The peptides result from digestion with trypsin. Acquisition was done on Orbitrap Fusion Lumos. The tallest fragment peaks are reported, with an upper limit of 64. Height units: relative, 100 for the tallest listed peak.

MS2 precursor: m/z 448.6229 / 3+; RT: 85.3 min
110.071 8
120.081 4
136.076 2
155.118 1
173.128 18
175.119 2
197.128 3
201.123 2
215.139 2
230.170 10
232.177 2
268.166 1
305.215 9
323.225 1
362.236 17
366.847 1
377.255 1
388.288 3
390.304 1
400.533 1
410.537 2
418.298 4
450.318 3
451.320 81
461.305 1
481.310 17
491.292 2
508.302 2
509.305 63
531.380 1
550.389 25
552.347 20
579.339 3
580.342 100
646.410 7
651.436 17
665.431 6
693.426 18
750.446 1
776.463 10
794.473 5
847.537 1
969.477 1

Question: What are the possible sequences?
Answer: (tmtpro)-GFAITVK(tmtpro), 0.99

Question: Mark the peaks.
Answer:
m/z 120.081: immonium F
m/z 173.128: internal TV-CO
m/z 197.128: internal IT-H2O
m/z 201.123: internal TV
m/z 215.139: internal IT
m/z 305.215: intact tag
m/z 362.236: b1
m/z 451.320: y1
m/z 481.310: a2
m/z 491.292: b2-H2O
m/z 509.305: b2
m/z 550.389: y2
m/z 552.347: a3
m/z 580.342: b3
m/z 651.436: y3
m/z 665.431: a4
m/z 693.426: b4
m/z 776.463: b5-H2O
m/z 794.473: b5

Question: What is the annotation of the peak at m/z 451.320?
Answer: m/z: 451.320 | Ion: y1 | Description: the last residue (K), charge 1+